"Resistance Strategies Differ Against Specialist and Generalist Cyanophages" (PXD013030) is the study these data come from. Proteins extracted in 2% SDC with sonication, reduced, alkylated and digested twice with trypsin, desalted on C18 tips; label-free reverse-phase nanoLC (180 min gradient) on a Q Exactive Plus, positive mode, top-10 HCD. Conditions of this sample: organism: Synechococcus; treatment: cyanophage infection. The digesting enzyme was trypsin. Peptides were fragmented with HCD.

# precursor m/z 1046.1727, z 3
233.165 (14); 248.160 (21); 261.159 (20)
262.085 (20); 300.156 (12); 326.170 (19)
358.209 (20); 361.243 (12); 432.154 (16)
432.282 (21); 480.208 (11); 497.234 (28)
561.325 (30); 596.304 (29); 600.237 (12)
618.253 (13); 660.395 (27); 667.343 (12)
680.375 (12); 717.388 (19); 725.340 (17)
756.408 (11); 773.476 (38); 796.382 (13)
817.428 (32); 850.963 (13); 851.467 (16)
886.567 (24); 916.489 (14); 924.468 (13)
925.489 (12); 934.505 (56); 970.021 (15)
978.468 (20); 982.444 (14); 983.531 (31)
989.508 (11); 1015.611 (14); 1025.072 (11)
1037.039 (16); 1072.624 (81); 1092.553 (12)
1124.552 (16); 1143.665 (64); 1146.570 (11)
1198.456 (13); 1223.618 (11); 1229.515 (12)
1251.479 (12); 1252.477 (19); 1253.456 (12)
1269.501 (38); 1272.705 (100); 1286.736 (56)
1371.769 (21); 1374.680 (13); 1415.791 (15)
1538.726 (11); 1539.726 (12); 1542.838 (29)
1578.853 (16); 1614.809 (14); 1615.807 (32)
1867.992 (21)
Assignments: 248.160 (y2+), 262.085 (b2+), 300.156 (internal-VEA), 326.170 (internal-PDL), 361.243 (y3+), 432.154 (b4-H2O+), 432.282 (y4+), 497.234 (internal-PDLGN), 561.325 (y5+), 596.304 (internal-PDLGNV), 618.253 (b6-H2O+), 660.395 (y6+), 773.476 (y7+), 886.567 (y8+), 925.489 (y18-H2O++), 934.505 (y18++), 970.021 (y19++), 1015.611 (y9+), 1072.624 (y10+), 1143.665 (y11+), 1198.456 (b12+), 1269.501 (b13+), 1272.705 (y12+), 1371.769 (y13+), 1542.838 (y15+), 1867.992 (y18+)
Peptide: (cam)-GM(ox)STSVGDEGGFAPDLGNVEAGEILVEAITK (0.60)